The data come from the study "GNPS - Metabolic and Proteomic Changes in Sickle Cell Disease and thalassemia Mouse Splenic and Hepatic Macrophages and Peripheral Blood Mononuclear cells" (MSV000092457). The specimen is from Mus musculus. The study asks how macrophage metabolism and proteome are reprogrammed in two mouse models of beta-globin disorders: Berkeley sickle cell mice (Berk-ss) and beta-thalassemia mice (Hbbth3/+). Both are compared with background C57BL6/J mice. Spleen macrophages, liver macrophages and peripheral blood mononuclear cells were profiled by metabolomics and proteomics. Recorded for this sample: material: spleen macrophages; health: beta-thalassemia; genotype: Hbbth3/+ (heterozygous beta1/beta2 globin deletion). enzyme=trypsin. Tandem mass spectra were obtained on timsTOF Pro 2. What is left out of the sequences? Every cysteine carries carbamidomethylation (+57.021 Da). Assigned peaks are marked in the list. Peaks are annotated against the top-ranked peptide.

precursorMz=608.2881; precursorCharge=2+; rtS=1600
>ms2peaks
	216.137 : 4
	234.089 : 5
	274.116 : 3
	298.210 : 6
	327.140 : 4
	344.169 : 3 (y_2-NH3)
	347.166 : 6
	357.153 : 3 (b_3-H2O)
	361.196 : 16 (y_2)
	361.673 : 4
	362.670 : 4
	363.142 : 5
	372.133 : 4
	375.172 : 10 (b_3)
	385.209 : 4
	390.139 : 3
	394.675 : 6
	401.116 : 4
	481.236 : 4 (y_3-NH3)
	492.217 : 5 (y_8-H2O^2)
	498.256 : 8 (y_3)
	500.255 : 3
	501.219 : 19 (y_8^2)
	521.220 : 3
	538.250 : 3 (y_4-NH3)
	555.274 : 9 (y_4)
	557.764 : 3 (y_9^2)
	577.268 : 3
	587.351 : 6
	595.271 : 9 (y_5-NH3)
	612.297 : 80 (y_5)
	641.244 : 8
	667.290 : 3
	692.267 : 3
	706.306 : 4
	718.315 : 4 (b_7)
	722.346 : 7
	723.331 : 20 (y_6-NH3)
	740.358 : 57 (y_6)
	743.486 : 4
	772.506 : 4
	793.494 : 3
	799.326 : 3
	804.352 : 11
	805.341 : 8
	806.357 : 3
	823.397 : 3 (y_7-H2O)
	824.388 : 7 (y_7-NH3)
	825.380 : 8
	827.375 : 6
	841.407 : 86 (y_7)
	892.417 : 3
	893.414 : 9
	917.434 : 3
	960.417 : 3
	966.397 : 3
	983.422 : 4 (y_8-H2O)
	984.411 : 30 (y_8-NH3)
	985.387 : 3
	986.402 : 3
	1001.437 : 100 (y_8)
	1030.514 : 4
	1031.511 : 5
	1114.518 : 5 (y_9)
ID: TLCTQGGHWR (0.99)
Mods: only the fixed ones; Molecular formula: C51H78N18O15S; Calculated mass: 1214.5615 Da; Bond coverage: 8 of 9; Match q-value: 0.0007; Specificity: one end was not made by the enzyme